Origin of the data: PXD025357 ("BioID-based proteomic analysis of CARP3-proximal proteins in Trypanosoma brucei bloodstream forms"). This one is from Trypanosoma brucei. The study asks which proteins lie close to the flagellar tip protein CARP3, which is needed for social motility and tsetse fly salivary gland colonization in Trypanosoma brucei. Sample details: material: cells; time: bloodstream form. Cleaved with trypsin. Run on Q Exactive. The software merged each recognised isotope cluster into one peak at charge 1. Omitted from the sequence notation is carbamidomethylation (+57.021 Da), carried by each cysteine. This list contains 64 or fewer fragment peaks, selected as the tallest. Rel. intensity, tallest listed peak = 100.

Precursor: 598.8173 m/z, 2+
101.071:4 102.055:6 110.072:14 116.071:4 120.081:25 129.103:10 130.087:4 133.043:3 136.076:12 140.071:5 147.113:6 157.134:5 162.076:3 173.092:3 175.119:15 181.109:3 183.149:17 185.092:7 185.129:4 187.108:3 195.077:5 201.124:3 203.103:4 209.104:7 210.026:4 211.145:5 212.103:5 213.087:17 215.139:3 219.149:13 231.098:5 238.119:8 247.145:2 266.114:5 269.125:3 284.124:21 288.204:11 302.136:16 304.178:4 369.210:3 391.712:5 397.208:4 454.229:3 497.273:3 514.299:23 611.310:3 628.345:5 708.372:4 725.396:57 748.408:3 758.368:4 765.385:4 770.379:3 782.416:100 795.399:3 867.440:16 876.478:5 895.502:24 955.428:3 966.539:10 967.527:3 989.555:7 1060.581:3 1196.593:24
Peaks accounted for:
102.055  a1
157.134  int. AL-CO
173.092  int. TA
175.119  y1
185.129  int. AL
203.103  a2
212.103  int. PN
213.087  b2-H2O
231.098  b2
269.125  int. GPN
284.124  b3-H2O
288.204  y2
302.136  b3
391.712  y7 2+
397.208  b4-H2O
454.229  b5-H2O
497.273  y4-NH3
514.299  y4
611.310  y5-NH3
628.345  y5
708.372  y6-NH3
725.396  y6
765.385  y7-NH3
782.416  y7
895.502  y8
966.539  y9
Proposed peptides:
  ETALGPNPELR 99%
Modifications: none
Formula: C51H85N15O18
Monoisotopic mass: 1195.6197 Da
Explained intensity: 58%
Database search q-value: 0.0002
Source protein: Sarcalumenin (Tb10.61.1710, Q388B5)
Neutral mass: 1195.620 Da